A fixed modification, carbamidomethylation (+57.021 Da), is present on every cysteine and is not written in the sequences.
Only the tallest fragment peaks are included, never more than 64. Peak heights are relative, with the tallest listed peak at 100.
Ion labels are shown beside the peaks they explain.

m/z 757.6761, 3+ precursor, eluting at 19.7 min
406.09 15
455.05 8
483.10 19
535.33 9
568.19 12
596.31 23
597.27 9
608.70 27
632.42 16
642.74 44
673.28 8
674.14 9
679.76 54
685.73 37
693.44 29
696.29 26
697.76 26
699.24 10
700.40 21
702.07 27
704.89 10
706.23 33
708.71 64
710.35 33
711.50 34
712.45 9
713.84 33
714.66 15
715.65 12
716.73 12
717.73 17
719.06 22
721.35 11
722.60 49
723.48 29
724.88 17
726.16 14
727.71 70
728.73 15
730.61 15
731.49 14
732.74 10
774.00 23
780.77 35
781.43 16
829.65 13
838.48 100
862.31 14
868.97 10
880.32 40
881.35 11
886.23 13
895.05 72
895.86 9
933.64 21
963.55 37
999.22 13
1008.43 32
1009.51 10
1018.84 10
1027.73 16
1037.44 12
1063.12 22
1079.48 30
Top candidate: unknown
Neutral mass: 2270.006 Da

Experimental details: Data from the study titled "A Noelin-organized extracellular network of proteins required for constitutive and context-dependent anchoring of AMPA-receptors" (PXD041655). The study's record names Mus musculus and Rattus norvegicus. The sample: method: Orbitrap Elite, nanoLC-MS/MS, CID top-10, positive; genotype: Noelin-1/2/3 triple knockout; treatment: affinity purification with anti-GluA1-4 antibody mix. Protein cleavage by trypsin. The peptide ions were fragmented by CID. Fragment masses are of low resolution, good to about 0.5 m/z.